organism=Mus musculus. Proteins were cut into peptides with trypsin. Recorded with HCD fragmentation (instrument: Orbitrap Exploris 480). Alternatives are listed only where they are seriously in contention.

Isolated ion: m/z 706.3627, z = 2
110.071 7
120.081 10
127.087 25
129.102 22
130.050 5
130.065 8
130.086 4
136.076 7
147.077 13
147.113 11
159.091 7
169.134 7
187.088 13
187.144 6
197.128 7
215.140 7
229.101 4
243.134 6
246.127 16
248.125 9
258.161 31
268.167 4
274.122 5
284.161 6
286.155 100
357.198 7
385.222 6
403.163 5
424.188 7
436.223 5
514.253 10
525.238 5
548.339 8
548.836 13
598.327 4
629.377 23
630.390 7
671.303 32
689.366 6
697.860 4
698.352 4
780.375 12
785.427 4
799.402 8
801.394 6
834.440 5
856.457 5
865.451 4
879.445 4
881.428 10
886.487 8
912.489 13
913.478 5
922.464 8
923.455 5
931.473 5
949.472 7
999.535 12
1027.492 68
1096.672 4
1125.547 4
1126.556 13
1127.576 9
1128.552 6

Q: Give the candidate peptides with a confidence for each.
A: VWVPMKPYYTQ (highly likely, 90%)

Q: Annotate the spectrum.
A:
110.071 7 ?
120.081 10 ?
127.087 25 ?
129.102 22 ?
130.050 5 y1-NH3
130.065 8 ?
130.086 4 ?
136.076 7 Y immonium
147.077 13 y1
147.113 11 ?
159.091 7 W immonium
169.134 7 int(VP-CO)
187.088 13 ?
187.144 6 ?
197.128 7 int(VP)
215.140 7 ?
229.101 4 int(PM)
243.134 6 ?
246.127 16 ?
248.125 9 y2
258.161 31 a2
268.167 4 ?
274.122 5 ?
284.161 6 ?
286.155 100 b2
357.198 7 int(PMK)
385.222 6 b3
403.163 5 ?
424.188 7 int(PYY)
436.223 5 ?
514.253 10 y8++
525.238 5 int(PYYT)
548.339 8 ?
548.836 13 ?
598.327 4 ?
629.377 23 ?
630.390 7 ?
671.303 32 y5
689.366 6 ?
697.860 4 ?
698.352 4 ?
780.375 12 int(PMKPYY)
785.427 4 ?
799.402 8 y6
801.394 6 ?
834.440 5 ?
856.457 5 ?
865.451 4 ?
879.445 4 ?
881.428 10 ?
886.487 8 ?
912.489 13 ?
913.478 5 ?
922.464 8 ?
923.455 5 ?
931.473 5 ?
949.472 7 ?
999.535 12 ?
1027.492 68 y8
1096.672 4 ?
1125.547 4 ?
1126.556 13 y9
1127.576 9 ?
1128.552 6 ?